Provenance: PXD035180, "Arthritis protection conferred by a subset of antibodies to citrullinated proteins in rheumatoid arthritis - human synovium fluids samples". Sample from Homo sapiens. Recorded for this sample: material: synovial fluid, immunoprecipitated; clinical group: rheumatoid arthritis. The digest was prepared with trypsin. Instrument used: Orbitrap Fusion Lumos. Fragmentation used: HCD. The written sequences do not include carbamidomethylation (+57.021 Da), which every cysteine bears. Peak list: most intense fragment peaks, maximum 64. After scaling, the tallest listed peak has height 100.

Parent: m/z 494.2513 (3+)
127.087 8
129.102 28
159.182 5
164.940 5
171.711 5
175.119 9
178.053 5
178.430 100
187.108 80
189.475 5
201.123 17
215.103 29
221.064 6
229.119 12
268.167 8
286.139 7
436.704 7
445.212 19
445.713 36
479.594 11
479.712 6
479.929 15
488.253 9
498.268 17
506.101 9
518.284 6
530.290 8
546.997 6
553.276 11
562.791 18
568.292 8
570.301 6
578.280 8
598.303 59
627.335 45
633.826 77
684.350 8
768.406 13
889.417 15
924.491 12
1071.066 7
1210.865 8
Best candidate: DVAAEAGVSKYTGGR - 0.99
Modified residues: none; Formula: C62H101N19O23; Calculated monoisotopic mass: 1479.7318 Da; Mass error: +0.2 ppm; Explained intensity: 44%; Bonds covered: 8 of 14; Precursor neutral mass: 1479.732 Da
Fragment assignments: y1 (175.12); y5 (553.28); y7 (768.41); y9 (924.49); y10^2+ (498.27); y11^2+ (562.79); y12^2+ (598.30); y13^2+ (633.83); b2 (215.10); b3 (286.14); a2 (187.11); p-H2O^3+ (488.25)